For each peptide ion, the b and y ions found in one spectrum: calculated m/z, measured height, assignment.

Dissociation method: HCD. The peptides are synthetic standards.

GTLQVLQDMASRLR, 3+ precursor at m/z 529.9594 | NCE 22
159.076: 9 b2
175.119: 1 y1
266.172: 1 y4++
272.160: 2 b3
301.690: 1 y5++
367.211: 3 y6++
400.219: 8 b4
424.724: 4 y7++
488.753: 19 y8++
499.287: 9 b5
545.295: 80 y9++
594.830: 93 y10++
612.372: 2 b6
650.838: 7 b12++
658.859: 100 y11++
707.380: 1 b13++
715.401: 45 y12++
733.414: 1 y6
740.430: 1 b7

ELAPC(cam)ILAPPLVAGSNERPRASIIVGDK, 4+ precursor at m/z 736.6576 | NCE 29
147.113: 5 y1
243.134: 33 b2
314.171: 11 b3
319.161: 1 y3
404.579: 2 y11+++
418.230: 1 y4
528.314: 2 y10++
557.304: 2 y16+++
571.254: 1 b5
590.327: 1 y17+++
606.365: 2 y11++
660.373: 8 y19+++
684.339: 4 b6
692.724: 100 y20+++
716.403: 36 y21+++
754.097: 24 y22+++
791.792: 14 y23+++
797.423: 2 b7
799.934: 3 y15++
835.453: 4 y16++
845.135: 8 y24+++
868.460: 2 b8
877.486: 18 y25+++
884.987: 3 y17++
901.165: 2 y26+++
990.055: 9 y19++
1038.582: 34 y20++
1074.100: 15 y21++
1130.642: 14 y22++
1187.184: 5 y23++

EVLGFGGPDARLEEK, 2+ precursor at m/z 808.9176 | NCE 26
147.113: 9 y1
229.118: 31 b2
276.155: 19 y2
342.202: 6 b3
399.224: 13 b4
405.198: 4 y3
507.764: 2 y9++
536.275: 10 y10++
546.292: 10 b5
603.314: 4 b6
609.809: 14 y11++
638.320: 50 y12++
660.335: 3 b7
674.383: 5 y5
694.862: 100 y13++
735.865: 4 b14++
744.396: 12 y14++
745.420: 35 y6
872.415: 11 b9
943.452: 5 b10
957.500: 20 y8
1014.521: 24 y9
1071.543: 76 y10
1099.553: 3 b11
1212.637: 1 b12
1218.611: 17 y11
1275.633: 41 y12
1341.680: 18 b13
1388.717: 10 y13
1470.722: 6 b14

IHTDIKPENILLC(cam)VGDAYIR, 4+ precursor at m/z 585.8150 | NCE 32
175.119: 11 y1
251.150: 22 b2
288.203: 11 y2
319.169: 2 y5++
347.680: 2 y6++
352.198: 4 b3
397.214: 3 y7++
425.575: 3 b11+++
451.266: 24 y3
467.225: 5 b4
477.229: 3 y8++
522.303: 44 y4
524.775: 9 b9++
533.771: 2 y9++
580.309: 18 b5
581.317: 52 b10++
637.330: 25 y5
637.859: 51 b11++
694.352: 100 y6
697.370: 3 y18+++
703.877: 2 y12++
708.404: 6 b6
774.416: 11 b13++
793.420: 32 y7
934.499: 2 b8
953.451: 8 y8
1048.542: 2 b9
1066.535: 2 y9
1161.626: 2 b10
1274.710: 2 b11

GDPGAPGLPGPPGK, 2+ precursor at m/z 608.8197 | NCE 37
147.113: 8 y1
173.056: 2 b2
204.134: 3 y2
270.108: 5 b3
301.187: 11 y3
327.130: 8 b4
398.167: 28 b5
398.240: 47 y4
410.240: 9 y9++
455.261: 12 y5
522.795: 4 y12++
552.314: 100 y6
665.398: 5 y7
722.420: 5 y8
819.472: 61 y9
890.509: 3 y10
947.531: 7 y11

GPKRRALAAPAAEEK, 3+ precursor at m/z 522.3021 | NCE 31
147.113: 18 y1
155.081: 1 b2
276.155: 24 y2
298.193: 2 b5++
322.666: 2 y6++
333.712: 1 b6++
405.198: 1 y3
425.772: 1 b8++
461.291: 5 b9++
476.235: 1 y4
545.336: 11 b11++
580.854: 26 b12++
644.325: 3 y6
645.375: 100 b13++
709.897: 46 b14++
715.362: 1 y7
786.399: 1 y8